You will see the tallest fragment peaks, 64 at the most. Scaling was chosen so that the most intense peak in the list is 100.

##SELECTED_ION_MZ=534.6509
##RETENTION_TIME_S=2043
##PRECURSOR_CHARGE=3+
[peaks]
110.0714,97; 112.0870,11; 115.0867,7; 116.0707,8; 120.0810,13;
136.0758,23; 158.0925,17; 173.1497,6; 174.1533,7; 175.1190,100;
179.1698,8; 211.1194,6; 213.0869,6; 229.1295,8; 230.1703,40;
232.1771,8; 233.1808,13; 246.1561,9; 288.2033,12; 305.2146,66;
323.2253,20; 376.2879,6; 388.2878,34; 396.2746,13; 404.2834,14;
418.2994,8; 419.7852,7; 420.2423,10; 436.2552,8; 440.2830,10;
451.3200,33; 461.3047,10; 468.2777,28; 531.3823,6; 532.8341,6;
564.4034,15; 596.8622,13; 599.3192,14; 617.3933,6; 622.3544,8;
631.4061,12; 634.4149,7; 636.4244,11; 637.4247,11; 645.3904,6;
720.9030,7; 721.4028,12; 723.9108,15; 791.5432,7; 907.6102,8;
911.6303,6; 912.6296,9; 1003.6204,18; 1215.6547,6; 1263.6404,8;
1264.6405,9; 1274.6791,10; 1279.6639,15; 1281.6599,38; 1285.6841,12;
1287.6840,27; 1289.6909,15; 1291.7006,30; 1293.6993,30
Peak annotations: 175.12 (y1), 246.16 (y2), 791.54 (y4), 396.27 (y4^2), 1003.62 (y6), 468.28 (b1), 599.32 (b2), 622.35 (b5^2), 158.09 (y1-NH3), 229.13 (y2-NH3), 440.28 (a1), 645.39 (internal PDK[TMTpro]), 112.09 (R-NH3 immonium), 136.08 (Y immonium), 305.21 (whole tag)
Proposed peptide: [TMTpro]-YMPDK[TMTpro]LAR (0.99)
Mods: a TMTpro tag on the N-terminus and a TMTpro tag on K5
Elemental formula: C60[13C]14H122N14[15N]4O18S
Precursor error: +3.3 ppm
Share of listed intensity explained: 32%
Protein's organism: Homo sapiens
Measured neutral mass: 1600.931 Da

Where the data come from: Sampled organism(s): Homo sapiens. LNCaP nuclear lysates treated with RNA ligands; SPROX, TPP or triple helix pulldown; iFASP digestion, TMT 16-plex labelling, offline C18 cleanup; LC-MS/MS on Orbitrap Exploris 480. Conditions of this sample: strain: LNCaP; material: nuclear lysate. Digested with trypsin. Instrument used: Orbitrap Exploris 480. Fragmentation used: HCD.